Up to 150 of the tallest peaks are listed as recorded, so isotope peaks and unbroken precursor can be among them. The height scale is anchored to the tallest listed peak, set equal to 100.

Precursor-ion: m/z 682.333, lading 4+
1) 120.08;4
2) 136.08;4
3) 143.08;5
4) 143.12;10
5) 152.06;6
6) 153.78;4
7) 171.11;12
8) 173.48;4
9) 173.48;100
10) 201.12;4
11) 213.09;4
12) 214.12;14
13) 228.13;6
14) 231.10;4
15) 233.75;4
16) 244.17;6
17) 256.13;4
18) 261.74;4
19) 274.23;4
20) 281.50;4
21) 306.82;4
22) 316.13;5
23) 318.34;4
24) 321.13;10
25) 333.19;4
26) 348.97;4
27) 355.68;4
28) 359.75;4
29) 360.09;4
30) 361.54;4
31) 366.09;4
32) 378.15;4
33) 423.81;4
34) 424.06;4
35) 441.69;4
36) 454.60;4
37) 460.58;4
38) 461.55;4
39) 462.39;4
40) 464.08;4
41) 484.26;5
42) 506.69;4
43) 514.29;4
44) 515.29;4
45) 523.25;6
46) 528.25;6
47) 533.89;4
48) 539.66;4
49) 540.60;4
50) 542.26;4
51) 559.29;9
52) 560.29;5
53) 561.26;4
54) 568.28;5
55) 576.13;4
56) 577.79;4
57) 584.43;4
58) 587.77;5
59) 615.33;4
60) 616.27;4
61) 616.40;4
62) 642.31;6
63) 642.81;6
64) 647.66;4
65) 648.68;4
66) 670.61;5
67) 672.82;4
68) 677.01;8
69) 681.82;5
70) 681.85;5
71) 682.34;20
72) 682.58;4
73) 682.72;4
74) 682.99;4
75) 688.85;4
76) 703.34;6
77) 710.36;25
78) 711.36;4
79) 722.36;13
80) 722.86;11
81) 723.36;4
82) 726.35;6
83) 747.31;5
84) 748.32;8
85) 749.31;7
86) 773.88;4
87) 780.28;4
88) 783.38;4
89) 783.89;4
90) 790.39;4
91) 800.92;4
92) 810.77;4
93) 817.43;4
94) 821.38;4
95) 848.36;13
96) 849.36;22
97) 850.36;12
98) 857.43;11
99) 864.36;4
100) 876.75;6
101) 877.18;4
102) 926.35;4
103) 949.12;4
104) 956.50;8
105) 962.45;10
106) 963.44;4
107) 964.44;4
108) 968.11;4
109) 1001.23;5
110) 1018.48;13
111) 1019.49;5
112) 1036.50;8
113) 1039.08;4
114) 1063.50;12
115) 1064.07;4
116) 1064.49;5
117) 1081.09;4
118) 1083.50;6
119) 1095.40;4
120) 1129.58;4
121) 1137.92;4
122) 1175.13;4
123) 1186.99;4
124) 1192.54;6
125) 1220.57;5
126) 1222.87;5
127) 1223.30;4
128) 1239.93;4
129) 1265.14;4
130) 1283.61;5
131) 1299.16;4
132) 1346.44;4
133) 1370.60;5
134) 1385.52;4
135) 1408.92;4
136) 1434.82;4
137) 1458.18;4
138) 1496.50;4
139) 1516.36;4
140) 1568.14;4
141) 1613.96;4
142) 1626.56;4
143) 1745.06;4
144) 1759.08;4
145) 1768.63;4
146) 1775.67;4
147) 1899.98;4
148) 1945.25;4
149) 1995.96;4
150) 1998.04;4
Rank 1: VGQQNGHASGFVTPAM(+15.99)TAVFPEAHTR
Certainty: very likely
Theoretical neutral mass: 2725.3031 Da
Backbone bonds with an ion: 7 of 25
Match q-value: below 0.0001
Explained peaks:
- 120.08: imm(F)
- 355.68: y6++
- 484.26: y4
- 542.26: b11++
- 642.31: b13++
- 642.81: b13++ isotope
- 710.36: y6
- 711.36: y6 isotope
- 722.36: y13++
- 722.86: y13++ isotope
- 723.36: y13++ 2nd isotope
- 726.35: b15++
- 857.43: y7
- 956.50: y8
- 1083.50: b11
- 1283.61: b13
Further peaks fit a co-eluting peptide: AAAMSDLGSPEWK (2+, m/z 681.82): b2 143.08, b3 214.12, y2 333.19, y4 559.29, y6 703.34, y9 1018.48, y11 1220.57

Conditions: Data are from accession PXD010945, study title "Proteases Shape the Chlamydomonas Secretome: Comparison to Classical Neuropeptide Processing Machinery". Species of origin: Chlamydomonas reinhardtii. Recorded for this sample: material: soluble secretome of mating gametes; extract: SDS-PAGE gel slice, tryptic digest. Protease used: trypsin. MS/MS on Orbitrap Fusion, fragmentation by HCD.